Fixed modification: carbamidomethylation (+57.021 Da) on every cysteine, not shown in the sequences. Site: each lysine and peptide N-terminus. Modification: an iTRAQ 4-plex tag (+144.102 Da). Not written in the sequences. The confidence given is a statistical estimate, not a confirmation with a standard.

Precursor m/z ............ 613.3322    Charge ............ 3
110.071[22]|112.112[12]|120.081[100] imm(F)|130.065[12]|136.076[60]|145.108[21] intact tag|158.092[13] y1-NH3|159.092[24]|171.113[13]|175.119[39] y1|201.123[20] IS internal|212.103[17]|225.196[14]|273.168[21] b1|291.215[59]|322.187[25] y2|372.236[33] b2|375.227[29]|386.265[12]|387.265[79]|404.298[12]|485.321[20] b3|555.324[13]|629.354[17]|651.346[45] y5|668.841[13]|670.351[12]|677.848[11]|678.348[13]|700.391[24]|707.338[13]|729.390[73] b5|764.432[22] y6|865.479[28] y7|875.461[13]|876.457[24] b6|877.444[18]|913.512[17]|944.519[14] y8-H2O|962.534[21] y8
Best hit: QVLEDFPTISLEFR - 0.99
Precursor neutral mass: 1836.975 Da
Order not shown by the fragments: E4-D5, S10-E12

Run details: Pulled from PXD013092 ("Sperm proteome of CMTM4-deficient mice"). The sample was taken from Mus musculus. Sample conditions: material: sperm; itraq mix: Cmtm4 knockout and wild type. Proteins were cut into peptides with trypsin. What were the spectra measured on? Q Exactive.